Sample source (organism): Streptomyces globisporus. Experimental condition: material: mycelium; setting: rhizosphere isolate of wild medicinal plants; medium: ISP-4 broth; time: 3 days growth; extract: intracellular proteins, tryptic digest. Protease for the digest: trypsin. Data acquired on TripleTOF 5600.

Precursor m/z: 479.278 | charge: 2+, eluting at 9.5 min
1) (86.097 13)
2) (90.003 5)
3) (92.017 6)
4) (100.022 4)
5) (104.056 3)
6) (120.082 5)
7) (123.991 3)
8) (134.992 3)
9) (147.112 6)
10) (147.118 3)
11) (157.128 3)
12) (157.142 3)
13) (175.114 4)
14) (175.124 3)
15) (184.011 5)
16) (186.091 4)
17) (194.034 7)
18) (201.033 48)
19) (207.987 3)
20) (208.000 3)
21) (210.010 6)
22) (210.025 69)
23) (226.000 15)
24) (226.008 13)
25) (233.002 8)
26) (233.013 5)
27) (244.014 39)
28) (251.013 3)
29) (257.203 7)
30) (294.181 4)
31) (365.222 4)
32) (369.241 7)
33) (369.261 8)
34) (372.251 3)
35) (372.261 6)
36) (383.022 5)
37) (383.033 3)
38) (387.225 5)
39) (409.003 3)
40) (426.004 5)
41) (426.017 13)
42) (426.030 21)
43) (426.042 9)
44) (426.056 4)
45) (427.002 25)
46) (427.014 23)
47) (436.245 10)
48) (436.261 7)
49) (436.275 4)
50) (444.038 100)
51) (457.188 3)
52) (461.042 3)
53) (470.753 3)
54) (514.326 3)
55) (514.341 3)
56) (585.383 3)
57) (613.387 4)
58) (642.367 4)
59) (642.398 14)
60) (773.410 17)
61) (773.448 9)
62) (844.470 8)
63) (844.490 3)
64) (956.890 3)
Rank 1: IAMGAAAPKK 90%
Monoisotopic mass: 956.5477 Da; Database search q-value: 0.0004; Protein's organism: Streptomyces globisporus; Residues whose order the peaks leave open: P8-K9
Identified fragments: 86.097: immonium L/I, 104.056: immonium M, 147.112: y1, 372.261: y3, 387.225: y8 2+, 514.341: y5, 585.383: y6, 642.398: y7, 773.448: y8, 844.470: y9